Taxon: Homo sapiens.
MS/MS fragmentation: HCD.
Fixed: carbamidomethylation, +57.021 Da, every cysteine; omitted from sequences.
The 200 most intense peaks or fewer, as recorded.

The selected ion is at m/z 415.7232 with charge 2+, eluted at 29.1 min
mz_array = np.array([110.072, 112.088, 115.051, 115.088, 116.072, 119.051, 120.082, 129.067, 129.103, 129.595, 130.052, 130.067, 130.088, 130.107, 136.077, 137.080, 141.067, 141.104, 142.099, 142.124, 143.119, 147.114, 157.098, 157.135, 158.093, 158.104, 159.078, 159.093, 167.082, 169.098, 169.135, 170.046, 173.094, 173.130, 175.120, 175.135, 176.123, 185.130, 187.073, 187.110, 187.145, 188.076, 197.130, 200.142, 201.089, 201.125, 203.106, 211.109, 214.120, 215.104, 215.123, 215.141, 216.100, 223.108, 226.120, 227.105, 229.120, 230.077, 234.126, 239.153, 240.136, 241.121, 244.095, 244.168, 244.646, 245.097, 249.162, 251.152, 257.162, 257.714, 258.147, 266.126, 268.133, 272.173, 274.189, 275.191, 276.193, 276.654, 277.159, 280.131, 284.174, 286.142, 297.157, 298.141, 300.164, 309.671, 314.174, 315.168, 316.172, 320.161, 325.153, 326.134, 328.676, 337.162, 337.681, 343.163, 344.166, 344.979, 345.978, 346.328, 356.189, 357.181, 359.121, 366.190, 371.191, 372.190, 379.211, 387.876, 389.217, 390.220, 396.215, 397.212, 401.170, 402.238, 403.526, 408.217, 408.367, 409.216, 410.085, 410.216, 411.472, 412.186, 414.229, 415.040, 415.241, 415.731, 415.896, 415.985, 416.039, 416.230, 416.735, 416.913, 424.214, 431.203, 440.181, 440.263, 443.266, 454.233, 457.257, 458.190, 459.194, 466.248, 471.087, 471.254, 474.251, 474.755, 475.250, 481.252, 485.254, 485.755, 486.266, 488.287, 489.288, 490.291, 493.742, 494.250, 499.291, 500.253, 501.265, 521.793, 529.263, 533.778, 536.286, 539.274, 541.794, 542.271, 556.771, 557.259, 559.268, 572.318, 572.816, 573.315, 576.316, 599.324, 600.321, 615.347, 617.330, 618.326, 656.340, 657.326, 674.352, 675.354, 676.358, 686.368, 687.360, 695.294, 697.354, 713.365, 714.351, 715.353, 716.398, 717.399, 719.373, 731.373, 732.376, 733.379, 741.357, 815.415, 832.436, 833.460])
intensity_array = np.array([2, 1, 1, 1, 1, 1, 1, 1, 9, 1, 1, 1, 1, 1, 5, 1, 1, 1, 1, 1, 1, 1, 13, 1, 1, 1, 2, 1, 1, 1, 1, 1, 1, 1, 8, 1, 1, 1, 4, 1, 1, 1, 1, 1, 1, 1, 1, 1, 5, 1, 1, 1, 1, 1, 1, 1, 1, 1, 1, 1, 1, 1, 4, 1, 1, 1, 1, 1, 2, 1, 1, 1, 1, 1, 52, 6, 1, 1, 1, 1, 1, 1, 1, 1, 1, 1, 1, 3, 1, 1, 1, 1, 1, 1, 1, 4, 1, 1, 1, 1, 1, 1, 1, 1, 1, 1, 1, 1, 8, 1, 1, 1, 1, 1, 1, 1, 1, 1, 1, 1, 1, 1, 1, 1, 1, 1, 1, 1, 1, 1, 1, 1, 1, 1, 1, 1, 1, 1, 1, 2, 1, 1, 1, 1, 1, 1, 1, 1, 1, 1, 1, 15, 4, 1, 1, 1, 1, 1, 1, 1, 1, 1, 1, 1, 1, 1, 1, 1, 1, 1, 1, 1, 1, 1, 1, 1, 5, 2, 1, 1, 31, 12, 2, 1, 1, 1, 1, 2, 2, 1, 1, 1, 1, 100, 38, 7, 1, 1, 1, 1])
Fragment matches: 175.120 y1 +R, 274.189 y2 +V, 389.217 y3 +D, 488.287 y4 +V, 244.646 y4(2+), 617.330 y5 +E, 674.352 y6 +G, 337.681 y6(2+), 731.373 y7 +G, 366.190 y7(2+), 157.098 b2 +VG, 214.120 b3 +G, 343.163 b4 +E, 557.259 b6 +VD, 158.093 y1-NH3, 257.162 y2-NH3, 372.190 y3-NH3, 599.324 y5-H2O, 300.164 y5-H2O(2+), 657.326 y6-NH3, 328.676 y6-H2O(2+), 713.365 y7-H2O, 714.351 y7-NH3, 357.181 y7-H2O(2+), 325.153 b4-H2O, 129.103 a2, 315.168 a4, 529.263 a6, 115.051 internal-GG, 159.078 internal-GE-CO, 187.073 internal-GE, 187.110 internal-VD-CO, 201.125 internal-EV-CO, 211.109 internal-EV-H2O, 215.104 internal-VD, 229.120 internal-EV, 244.095 internal-GGE, 268.133 internal-GEV-H2O, 286.142 internal-GEV, 314.174 internal-VDV, 401.170 internal-GEVD, 112.088 immonium R-NH3, 158.104 b2 13C, 176.123 y1 13C, 188.076 internal-GE 13C, 215.123 b3 13C, 245.097 internal-GGE 13C, 275.191 y2 13C, 276.193 y2 13C2, 316.172 a4 13C, 344.166 b4 13C, 390.220 y3 13C, 489.288 y4 13C, 490.291 y4 13C2, 600.321 y5-H2O 13C, 675.354 y6 13C, 676.358 y6 13C2, 715.353 y7-NH3 13C, 732.376 y7 13C, 733.379 y7 13C2
First choice: VGGEVDVR
Match confidence: very high, 99%
Molecular formula: C34H59N11O13
Precursor mass error: +3.0 ppm
Matched intensity: 84%
Taxon: Homo sapiens
Observed mass: 829.432 Da